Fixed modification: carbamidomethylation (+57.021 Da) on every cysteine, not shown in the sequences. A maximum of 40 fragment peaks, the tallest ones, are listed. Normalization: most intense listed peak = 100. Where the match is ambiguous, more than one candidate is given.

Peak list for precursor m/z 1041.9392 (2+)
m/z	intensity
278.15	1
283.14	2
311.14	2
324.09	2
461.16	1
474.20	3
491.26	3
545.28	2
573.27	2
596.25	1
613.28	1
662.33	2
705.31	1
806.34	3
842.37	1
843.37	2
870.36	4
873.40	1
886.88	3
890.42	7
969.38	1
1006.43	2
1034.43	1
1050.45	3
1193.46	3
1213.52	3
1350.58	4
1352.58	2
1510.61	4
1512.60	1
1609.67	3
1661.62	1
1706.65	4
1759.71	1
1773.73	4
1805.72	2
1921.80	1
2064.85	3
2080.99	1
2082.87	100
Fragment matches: y4 491.26, y6 662.33, y8 890.42, y9 1050.45, y10 1213.52, y11 1350.58, y12 1510.61, y13 1609.67, y14++ 886.88, b2 311.14, b3 474.20, b4 573.27, b6 870.36, b8 1193.46, b13 1706.65, b14 1805.72, y8-NH3 873.40, a2 283.14, a4 545.28, parent 2082.87, int CHY 461.16, int PMGNNV 613.28
Assignment: YFYVCHYCPMGNNVMK
Confidence: 99%
PTMs: only the fixed ones | Elemental formula: C93H131N23O24S4 | Theoretical neutral mass: 2081.8620 Da | Explained intensity: 84% | Bonds covered: 11 of 15 | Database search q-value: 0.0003 | Order not fixed by the main ion series: Y1-F2, P9-M10, G11-N12, M15-K16

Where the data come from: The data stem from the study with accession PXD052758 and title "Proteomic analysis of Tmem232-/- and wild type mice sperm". Source organism: Mus musculus. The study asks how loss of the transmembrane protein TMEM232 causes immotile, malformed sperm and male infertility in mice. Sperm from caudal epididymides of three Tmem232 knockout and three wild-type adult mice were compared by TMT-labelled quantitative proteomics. Sperm lysed in 8 M urea with protease inhibitors, sonicated, BCA-quantified, trypsin-digested, TMT-labelled; UPLC coupled to timsTOF Pro; MaxQuant search against UniProt mouse. Sample details: material: sperm from caudal epididymis; time: 8 weeks old; multiplexed genotypes: Tmem232 knockout and wild type. The digest was prepared with trypsin. MS used: timsTOF Pro. Fragments with a clear isotope pattern were recalculated as singly charged ions.